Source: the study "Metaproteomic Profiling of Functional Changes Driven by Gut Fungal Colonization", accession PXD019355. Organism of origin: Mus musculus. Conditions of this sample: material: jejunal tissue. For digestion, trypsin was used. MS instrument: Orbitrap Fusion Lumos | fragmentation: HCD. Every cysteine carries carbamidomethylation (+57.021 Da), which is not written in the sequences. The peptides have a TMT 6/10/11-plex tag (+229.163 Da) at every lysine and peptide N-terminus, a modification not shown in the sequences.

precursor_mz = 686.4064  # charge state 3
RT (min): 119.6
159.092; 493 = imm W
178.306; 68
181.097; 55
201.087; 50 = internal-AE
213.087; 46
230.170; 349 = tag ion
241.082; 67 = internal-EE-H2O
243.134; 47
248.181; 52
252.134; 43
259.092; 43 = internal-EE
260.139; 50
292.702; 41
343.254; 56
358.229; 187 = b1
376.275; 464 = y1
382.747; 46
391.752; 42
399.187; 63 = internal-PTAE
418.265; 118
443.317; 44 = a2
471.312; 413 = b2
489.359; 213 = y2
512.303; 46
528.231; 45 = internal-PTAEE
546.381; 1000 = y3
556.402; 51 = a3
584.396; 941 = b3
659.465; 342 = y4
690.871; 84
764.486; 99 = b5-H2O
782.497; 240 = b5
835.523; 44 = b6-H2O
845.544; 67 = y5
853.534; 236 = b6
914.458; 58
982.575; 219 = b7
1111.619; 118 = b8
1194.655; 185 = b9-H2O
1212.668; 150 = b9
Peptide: QILPTAEETWLGLK
Match confidence: 0.90
Lower-ranked matches: QIIPTAEETWLGLK, probability 0.10
Mods: only the fixed ones
Mass error: -0.0 ppm
Matched intensity: 88%
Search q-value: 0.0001
Neutral mass: 2056.197 Da